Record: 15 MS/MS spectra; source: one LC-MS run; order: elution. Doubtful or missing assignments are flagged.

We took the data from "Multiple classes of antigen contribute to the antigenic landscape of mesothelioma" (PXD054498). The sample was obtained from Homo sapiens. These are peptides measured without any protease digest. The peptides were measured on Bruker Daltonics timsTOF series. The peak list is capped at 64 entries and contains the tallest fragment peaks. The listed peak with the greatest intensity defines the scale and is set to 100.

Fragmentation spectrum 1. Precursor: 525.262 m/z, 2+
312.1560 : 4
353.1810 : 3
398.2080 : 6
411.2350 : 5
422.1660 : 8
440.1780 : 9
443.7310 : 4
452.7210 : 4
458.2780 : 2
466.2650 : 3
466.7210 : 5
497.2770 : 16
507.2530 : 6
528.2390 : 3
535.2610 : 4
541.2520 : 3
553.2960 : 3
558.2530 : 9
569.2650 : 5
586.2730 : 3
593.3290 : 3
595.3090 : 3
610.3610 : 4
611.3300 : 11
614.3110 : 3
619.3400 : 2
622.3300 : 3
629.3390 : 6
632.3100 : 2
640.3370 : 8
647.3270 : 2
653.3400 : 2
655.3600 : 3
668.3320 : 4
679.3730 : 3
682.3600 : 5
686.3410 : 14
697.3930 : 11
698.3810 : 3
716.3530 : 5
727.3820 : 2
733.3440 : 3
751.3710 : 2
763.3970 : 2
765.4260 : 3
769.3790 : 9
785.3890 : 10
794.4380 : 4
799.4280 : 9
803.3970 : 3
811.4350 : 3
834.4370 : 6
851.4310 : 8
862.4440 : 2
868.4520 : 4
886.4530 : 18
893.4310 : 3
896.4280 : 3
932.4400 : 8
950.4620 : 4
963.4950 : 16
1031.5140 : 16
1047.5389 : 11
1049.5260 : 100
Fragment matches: y5 = 558.25, y6 +K = 686.34, y7 +I = 799.43, y8 +S = 886.45, y8^2+ = 443.73, b5 = 629.34, b6 +S = 716.35, b7 +S = 803.40, b8 +E = 932.44, b8^2+ = 466.72, y6-H2O = 668.33, y8-H2O = 868.45, b5-H2O = 611.33, b7-H2O = 785.39, p = 1049.53
Proposed sequence: YSIKHSSEV
Certainty: 99%
Organism: Homo sapiens
Residues whose order the peaks leave open: none

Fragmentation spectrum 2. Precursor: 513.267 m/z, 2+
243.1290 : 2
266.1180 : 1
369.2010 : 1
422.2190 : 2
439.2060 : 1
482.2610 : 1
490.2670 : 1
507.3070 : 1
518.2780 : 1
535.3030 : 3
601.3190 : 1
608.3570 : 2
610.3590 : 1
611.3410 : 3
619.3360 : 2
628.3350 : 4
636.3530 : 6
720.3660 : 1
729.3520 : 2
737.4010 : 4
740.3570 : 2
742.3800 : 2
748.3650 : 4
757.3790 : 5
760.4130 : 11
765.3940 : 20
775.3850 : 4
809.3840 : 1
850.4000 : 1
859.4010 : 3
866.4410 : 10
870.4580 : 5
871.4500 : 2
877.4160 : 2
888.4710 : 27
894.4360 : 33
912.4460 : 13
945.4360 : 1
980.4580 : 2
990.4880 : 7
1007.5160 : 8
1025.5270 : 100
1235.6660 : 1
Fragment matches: y6 = 760.41, y7 +Q = 888.47, b3 +HQR = 422.22, b4 +I = 535.30, b5 +T = 636.35, b6 +E = 765.39, b7 +E = 894.44, y2-H2O = 243.13, y7-H2O = 870.46, y7-NH3 = 871.45, b4-NH3 = 518.28, b6-NH3 = 748.37, b7-NH3 = 877.42, b7-NH3^2+ = 439.21, a4 = 507.31, a5 = 608.36, a6 = 737.40, a7 = 866.44, p = 1025.53
Proposed sequence: HQRITEEL
Certainty: 99%
Organism: Homo sapiens
Residues whose order the peaks leave open: none

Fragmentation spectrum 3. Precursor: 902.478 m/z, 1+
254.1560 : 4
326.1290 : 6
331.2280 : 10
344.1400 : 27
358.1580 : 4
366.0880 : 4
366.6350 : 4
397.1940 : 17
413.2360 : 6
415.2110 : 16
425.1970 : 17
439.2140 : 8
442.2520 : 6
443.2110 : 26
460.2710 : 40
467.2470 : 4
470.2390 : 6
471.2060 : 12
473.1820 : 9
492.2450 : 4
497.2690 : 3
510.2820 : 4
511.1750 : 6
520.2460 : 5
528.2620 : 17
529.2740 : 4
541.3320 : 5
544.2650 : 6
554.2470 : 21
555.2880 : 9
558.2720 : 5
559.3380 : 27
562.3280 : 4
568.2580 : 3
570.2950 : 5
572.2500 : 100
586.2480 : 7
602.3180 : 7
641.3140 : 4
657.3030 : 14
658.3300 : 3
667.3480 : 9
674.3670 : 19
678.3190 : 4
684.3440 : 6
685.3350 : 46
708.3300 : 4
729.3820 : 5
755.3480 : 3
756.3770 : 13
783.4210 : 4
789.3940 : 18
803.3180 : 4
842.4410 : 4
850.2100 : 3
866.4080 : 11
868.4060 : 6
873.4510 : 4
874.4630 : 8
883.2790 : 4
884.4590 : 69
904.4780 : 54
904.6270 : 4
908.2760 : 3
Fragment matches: y3 +IAK = 331.23, y4 +E = 460.27, y5 +V = 559.34, y6 +D = 674.37, b3 +EVD = 344.14, b4 +V = 443.21, b5 +E = 572.25, b6 +I = 685.34, b7 +A = 756.38, y4-H2O = 442.25, y5-H2O = 541.33, b4-H2O = 425.20, b5-H2O = 554.25, a4 = 415.21, p-H2O = 884.46, internal-VEIA = 413.24
Proposed sequence: EVDVEIAK
Certainty: 95%
Organism: Homo sapiens
Residues whose order the peaks leave open: E1-V2

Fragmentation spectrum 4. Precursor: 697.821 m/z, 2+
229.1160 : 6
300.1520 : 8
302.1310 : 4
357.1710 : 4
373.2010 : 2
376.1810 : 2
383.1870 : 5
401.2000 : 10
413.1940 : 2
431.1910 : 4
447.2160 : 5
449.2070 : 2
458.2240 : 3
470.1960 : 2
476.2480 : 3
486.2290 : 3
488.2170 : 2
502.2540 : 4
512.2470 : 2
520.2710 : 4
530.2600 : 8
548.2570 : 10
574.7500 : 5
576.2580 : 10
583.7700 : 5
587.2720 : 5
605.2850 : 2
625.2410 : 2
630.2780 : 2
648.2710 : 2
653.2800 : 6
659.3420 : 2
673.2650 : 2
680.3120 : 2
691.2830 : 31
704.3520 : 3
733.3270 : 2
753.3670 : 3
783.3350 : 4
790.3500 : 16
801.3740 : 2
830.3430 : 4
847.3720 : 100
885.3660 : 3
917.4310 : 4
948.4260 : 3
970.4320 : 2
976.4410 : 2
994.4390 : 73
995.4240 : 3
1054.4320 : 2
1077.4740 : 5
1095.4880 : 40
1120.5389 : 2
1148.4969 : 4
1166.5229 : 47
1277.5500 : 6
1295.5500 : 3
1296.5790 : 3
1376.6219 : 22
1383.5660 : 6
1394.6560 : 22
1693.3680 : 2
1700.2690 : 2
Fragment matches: y6 = 847.37, y7 +F = 994.44, y8 +T = 1095.49, y9 +A = 1166.52, y9^2+ = 583.77, b2 +EV = 229.12, b3 +A = 300.15, b4 +T = 401.20, y6-NH3 = 830.34, y8-H2O = 1077.47, b4-H2O = 383.19, b5-H2O = 530.26, a4 = 373.20
Proposed sequence: EVATFYTMYNR
Certainty: 85%
Close rivals: VEATFYTMYNR (confidence 5%)
The order of two neighbouring residues is in doubt.
Organism: Homo sapiens
Residues whose order the peaks leave open: E1-V2, Y6-R11

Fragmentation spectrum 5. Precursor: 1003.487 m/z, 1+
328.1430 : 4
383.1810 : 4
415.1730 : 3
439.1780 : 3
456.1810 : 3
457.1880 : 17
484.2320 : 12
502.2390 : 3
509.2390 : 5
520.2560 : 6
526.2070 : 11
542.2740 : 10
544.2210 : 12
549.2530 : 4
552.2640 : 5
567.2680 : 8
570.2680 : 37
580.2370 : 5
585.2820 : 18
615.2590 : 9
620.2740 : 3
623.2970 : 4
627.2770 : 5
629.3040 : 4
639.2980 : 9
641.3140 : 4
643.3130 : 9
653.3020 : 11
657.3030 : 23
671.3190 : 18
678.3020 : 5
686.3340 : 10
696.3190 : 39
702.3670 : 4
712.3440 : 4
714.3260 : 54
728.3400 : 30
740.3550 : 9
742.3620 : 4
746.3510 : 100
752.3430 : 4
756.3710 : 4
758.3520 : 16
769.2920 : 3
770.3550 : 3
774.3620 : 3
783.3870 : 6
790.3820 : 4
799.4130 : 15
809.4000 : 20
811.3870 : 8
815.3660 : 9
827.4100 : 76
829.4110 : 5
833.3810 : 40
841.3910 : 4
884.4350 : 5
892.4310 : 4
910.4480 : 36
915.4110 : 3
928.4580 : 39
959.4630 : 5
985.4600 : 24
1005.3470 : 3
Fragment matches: y5 = 520.26, y7 +PE = 746.35, y8 +S = 833.38, b5 = 484.23, b6 +T = 585.28, b7 +E = 714.33, b8 +L = 827.41, b9 +T = 928.46, y5-H2O = 502.24, y7-H2O = 728.34, y8-H2O = 815.37, b6-H2O = 567.27, b7-H2O = 696.32, b8-H2O = 809.40, b9-H2O = 910.45, a7 = 686.33, a8 = 799.41, internal-PET = 328.14, internal-SPET = 415.17, internal-PETE = 457.19, internal-PETEL = 570.27, internal-PETELT = 671.32
Proposed sequence: AVSPETELTG
Certainty: 98%
Organism: Homo sapiens
Residues whose order the peaks leave open: A1-V2, P4-E5

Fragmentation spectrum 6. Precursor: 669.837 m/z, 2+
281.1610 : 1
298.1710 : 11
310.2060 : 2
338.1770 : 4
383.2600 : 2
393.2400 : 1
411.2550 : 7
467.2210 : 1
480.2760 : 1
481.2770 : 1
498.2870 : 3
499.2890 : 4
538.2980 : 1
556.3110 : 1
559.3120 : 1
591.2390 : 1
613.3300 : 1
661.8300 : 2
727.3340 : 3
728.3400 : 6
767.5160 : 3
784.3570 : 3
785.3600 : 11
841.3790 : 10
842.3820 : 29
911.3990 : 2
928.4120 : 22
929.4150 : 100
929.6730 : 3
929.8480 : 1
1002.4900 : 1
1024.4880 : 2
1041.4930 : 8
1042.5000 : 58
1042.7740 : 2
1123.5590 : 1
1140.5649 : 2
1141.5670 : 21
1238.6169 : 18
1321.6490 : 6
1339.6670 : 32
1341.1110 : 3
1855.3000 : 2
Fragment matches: none made
Proposed sequence: no peptide assigned

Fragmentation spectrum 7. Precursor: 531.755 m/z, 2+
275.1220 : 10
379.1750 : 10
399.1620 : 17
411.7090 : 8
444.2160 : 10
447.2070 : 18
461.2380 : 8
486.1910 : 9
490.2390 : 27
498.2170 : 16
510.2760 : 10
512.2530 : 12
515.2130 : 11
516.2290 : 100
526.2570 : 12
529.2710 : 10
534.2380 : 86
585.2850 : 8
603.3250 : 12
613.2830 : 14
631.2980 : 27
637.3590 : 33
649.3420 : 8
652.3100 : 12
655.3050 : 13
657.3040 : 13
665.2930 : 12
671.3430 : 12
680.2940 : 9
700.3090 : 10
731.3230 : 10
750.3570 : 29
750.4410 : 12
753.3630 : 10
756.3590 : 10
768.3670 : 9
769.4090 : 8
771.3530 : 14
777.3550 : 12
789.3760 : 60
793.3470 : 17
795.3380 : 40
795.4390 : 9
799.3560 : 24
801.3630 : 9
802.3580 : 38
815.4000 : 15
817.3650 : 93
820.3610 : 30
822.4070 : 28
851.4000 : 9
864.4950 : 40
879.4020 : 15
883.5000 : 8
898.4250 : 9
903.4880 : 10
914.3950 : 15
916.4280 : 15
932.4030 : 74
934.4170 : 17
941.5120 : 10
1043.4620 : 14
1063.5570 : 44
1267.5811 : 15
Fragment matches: y4 = 529.27, b2 +HH = 275.12, b4 +TA = 447.21, b5 +S = 534.24, b7 +PW = 817.37, y4-NH3 = 512.25, y7-NH3 = 771.35, b5-H2O = 516.23, b6-H2O = 613.28, b7-H2O = 799.36, a7 = 789.38
Proposed sequence: HHTASPWNL
Certainty: 95%
Organism: Homo sapiens
Residues whose order the peaks leave open: T3-A4, P6-W7, N8-L9

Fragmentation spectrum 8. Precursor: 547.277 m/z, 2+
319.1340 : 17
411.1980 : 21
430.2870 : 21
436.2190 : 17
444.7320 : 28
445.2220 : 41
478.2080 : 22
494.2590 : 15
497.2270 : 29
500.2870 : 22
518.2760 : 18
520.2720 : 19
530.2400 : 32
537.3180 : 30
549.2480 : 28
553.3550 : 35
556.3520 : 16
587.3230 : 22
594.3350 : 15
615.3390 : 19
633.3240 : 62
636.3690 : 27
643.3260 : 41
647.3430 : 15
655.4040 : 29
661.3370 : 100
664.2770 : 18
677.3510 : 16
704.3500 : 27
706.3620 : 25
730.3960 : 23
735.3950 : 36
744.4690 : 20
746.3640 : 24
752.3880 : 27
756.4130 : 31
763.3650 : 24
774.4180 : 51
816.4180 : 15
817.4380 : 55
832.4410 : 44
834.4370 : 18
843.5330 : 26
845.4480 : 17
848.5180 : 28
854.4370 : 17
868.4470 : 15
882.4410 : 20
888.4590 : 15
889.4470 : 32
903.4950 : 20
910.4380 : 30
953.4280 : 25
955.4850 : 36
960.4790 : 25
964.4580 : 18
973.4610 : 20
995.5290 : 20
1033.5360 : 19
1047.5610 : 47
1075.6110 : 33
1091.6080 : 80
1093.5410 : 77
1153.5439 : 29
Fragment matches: none made
Proposed sequence: unidentified

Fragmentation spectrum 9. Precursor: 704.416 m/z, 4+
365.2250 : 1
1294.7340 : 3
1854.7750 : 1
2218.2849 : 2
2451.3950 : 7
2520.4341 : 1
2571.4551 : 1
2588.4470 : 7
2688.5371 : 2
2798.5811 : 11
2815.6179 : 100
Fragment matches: none made
Proposed sequence: unidentified

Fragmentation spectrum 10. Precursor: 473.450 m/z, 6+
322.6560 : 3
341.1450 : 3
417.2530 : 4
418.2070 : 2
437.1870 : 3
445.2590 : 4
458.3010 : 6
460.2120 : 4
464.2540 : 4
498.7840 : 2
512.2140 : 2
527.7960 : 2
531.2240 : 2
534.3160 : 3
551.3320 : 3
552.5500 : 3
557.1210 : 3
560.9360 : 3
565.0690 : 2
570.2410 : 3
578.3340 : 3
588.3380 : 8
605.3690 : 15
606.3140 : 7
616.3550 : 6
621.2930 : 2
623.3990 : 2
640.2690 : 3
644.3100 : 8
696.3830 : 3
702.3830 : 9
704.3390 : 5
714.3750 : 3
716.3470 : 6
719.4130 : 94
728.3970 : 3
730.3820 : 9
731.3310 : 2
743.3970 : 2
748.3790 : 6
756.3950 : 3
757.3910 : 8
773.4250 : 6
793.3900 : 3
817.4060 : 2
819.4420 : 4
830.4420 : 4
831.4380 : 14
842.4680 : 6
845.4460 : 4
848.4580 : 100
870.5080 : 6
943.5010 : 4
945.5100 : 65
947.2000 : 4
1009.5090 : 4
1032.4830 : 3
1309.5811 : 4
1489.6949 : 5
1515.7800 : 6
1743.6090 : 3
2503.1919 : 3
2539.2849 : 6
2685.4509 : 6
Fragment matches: none made
Proposed sequence: none found

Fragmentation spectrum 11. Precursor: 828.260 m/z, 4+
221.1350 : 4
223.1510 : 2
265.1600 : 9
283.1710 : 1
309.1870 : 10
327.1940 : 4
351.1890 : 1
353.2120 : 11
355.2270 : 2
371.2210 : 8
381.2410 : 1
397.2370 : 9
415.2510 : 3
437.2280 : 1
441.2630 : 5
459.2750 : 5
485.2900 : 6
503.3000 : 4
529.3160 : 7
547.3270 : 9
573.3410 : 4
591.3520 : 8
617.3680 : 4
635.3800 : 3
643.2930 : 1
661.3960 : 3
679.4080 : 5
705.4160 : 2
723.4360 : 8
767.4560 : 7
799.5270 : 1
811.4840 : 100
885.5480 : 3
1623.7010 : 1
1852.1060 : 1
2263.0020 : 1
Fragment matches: none made
Proposed sequence: no reliable match

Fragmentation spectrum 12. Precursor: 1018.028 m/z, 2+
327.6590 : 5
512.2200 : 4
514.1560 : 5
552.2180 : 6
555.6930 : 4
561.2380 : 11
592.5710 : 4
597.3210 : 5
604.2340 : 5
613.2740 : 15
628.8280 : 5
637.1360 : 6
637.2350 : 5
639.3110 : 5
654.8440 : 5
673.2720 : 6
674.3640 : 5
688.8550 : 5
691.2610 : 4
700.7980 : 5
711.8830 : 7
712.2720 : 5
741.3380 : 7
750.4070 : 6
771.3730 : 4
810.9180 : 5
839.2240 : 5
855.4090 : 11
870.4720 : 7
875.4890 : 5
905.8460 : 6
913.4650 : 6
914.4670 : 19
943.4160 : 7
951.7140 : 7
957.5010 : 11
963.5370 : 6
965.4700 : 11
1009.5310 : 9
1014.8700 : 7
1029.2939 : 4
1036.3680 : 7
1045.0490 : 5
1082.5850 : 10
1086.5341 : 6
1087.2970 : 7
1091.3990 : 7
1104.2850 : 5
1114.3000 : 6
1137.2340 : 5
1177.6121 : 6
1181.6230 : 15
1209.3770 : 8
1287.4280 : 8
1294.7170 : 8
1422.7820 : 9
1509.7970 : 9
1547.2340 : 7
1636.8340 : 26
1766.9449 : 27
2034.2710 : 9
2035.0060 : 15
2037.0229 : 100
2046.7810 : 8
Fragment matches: y6 = 613.27, y7 +Q = 741.34, b9 = 914.47, b11 +PA = 1082.59, b12 +V = 1181.62, b13 +L = 1294.72, b14 +Q = 1422.78, b14^2+ = 711.88, b15 +S = 1509.80, b18 +SGL = 1766.94, b19^2+ +Y = 965.47, b17-NH3 = 1636.83, b18-NH3^2+ = 875.49, p-NH3^2+ = 1009.53
Proposed sequence: ALTSGVHTFPAVLQSSGLYS
Certainty: 90%
Residues whose order the peaks leave open: A1-F9, P10-A11, S16-L18

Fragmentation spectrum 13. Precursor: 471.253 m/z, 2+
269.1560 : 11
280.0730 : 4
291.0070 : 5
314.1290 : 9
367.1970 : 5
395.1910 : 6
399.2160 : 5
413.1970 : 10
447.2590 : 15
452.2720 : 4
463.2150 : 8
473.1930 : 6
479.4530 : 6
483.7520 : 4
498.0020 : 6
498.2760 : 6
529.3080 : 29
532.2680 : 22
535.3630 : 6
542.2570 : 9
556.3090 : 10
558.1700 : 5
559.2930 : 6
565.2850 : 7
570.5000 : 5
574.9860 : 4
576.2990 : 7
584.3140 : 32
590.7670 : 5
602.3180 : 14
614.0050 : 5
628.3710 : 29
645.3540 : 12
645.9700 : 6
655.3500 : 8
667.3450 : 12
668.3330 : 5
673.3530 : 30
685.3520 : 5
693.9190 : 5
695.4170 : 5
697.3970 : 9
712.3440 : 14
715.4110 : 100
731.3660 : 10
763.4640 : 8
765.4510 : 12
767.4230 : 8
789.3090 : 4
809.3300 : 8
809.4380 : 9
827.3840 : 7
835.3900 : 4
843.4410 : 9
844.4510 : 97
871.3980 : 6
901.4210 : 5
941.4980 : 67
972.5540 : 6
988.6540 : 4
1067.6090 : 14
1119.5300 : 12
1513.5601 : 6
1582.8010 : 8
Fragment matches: y2 +HL = 269.16, y4 +FL = 529.31, y5 +V = 628.37, y6 +S = 715.41, y7 +E = 844.45, b3 +PES = 314.13, b4 +V = 413.20, b6 +FL = 673.35, y6-H2O = 697.40, b4-H2O = 395.19, b5-H2O = 542.26, b6-H2O = 655.35, a6 = 645.35, p = 941.50, internal-SVFL = 447.26, internal-ESVF = 463.22
Proposed sequence: PESVFLHL
Certainty: 90%
Organism: Homo sapiens
Residues whose order the peaks leave open: F5-L6, H7-L8

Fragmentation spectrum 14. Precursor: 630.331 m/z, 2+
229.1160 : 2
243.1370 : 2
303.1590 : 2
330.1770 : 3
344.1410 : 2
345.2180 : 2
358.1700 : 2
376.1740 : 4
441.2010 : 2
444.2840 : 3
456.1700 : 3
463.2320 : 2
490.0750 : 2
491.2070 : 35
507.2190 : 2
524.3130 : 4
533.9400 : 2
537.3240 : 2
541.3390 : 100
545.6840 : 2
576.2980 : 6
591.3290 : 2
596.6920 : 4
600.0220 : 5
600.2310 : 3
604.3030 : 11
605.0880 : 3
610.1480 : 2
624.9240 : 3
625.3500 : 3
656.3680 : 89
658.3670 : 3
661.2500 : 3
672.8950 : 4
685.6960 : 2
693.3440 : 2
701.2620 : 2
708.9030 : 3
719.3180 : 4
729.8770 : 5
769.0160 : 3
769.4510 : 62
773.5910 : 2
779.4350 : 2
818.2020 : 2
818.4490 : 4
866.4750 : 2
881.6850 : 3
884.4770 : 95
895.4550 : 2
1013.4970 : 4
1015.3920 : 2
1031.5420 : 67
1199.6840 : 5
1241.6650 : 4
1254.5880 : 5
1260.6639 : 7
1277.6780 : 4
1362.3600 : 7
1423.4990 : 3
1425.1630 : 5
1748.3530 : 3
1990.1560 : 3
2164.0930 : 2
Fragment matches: y3 +VAR = 345.22, y4 +V = 444.28, y5 +P = 541.34, y6 +D = 656.37, y7 +I = 769.45, y8 +D = 884.48, y9 +F = 1031.54, b2 +DL = 229.12, b4 +FD = 491.21, b6 +ID = 719.32, y5-NH3 = 524.31, y8-H2O = 866.48, b3-H2O = 358.17, internal-DID = 344.14
Proposed sequence: DLFDIDPVVAR
Certainty: 99%
Organism: Homo sapiens
Residues whose order the peaks leave open: D1-L2, V9-R11

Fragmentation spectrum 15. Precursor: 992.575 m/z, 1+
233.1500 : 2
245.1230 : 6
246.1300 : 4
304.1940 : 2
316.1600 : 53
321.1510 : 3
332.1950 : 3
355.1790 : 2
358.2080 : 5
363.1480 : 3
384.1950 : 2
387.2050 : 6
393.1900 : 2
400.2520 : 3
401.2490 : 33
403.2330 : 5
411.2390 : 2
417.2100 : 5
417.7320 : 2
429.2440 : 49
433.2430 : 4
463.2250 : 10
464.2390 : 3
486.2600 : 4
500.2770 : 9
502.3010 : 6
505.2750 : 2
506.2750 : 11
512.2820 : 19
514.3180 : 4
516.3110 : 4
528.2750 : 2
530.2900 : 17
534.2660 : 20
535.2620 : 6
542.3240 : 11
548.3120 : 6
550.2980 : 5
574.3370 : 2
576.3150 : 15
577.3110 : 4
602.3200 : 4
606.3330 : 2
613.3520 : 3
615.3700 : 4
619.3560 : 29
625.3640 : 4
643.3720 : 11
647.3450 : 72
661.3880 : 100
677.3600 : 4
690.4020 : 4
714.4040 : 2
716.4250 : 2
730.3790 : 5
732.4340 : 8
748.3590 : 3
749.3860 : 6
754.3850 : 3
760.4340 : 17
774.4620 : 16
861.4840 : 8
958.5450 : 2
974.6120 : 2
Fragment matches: y2 +TI = 233.15, y6 = 661.39, y7 +I = 774.46, b3 +FAI = 332.20, b4 +P = 429.24, b5 +F = 576.32, b6 +A = 647.35, b7 +I = 760.43, b8 +T = 861.48, y6-H2O = 643.37, b4-H2O = 411.24, a3 = 304.19, a4 = 401.25, a5 = 548.31, a6 = 619.36, a7 = 732.43, internal-PF = 245.12, internal-PFA = 316.16, internal-IPF = 358.21, internal-FAIT = 433.24, internal-PFAIT = 530.29, b5 13C = 577.31
Proposed sequence: FAIPFAITI
Certainty: 95%
Organism: Homo sapiens
Residues whose order the peaks leave open: F1-A2